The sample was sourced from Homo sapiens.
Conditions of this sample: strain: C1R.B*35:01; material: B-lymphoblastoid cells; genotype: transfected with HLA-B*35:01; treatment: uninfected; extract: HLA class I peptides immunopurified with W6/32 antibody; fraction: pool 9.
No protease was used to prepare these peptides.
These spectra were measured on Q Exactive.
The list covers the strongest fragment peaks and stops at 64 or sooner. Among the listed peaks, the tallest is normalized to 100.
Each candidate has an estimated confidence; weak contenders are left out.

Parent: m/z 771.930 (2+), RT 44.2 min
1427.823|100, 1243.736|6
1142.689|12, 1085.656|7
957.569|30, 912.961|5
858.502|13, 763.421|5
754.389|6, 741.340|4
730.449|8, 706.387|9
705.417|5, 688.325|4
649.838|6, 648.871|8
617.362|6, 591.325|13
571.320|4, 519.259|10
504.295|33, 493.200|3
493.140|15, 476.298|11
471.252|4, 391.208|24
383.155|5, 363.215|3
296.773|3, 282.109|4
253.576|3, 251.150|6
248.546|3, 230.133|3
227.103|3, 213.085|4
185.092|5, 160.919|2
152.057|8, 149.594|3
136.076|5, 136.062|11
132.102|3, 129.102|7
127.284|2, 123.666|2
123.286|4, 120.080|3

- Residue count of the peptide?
  14 residues.

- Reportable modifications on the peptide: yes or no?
  No modifications to list.

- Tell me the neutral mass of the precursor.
  That works out to 1541.845 Da: (m/z − 1.00728) × 2.

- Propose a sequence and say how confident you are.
    DPSTGKVQLTRDII (99%)

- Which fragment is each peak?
  y1 (132.10), a2 (185.09), b2 (213.09), b3-H2O (282.11), b4-H2O (383.16), internal-PSTGK (471.25), y5 (617.36), b12++ (649.84), y13-H2O++ (705.42), b13++ (706.39), y6 (730.45), precursor-NH3++ (763.42), y7 (858.50), y8 (957.57), y9 (1085.66), y10 (1142.69), y11 (1243.74), y13 (1427.82)

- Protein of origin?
  Synaptotagmin-11 (SYT11, Q9BT88), residues 269 to 282.

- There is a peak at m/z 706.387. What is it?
  The peak at m/z 706.387 is the ion b13++, which here means the first 13 residues (DPSTGKVQLTRDI), charge 2+.